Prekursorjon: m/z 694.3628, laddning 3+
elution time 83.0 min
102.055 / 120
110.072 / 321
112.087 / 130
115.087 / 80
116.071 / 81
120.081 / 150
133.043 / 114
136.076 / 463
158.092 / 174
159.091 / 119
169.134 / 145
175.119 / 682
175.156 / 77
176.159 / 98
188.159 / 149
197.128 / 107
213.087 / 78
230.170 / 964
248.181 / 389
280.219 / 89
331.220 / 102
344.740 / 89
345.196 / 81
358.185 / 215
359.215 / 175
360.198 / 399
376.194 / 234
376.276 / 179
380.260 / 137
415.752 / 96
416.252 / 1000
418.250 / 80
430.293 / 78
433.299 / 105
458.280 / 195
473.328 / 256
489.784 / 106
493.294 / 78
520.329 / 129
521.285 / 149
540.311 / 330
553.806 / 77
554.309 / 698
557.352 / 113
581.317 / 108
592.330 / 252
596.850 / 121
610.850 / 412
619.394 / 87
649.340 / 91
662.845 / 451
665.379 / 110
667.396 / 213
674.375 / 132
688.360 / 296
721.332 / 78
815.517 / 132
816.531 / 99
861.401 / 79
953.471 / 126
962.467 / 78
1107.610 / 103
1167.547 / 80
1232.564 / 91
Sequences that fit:
* [+229.1629]-K[+229.1629]EDFELLC[+57.0215]P[+15.9949]DGQR (70%)
Fragment ions:
175.119: y1
360.198: y3
416.252: b3^2
489.784: b4^2
1107.610: b5
554.309: b5^2
610.850: b6^2
667.396: b7^2
158.092: y1-17
1232.564: y10-18
688.360: precursor-18^3
102.055: imm. E
112.087: imm. R-17
120.081: imm. F
133.043: imm. C(cam)
230.170: cleaved tag

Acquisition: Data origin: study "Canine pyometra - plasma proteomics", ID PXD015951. Sample from Canis lupus familiaris. The sample: material: blood plasma. Proteins were subjected to digestion with trypsin. Mass spectrometer: Q Exactive Plus.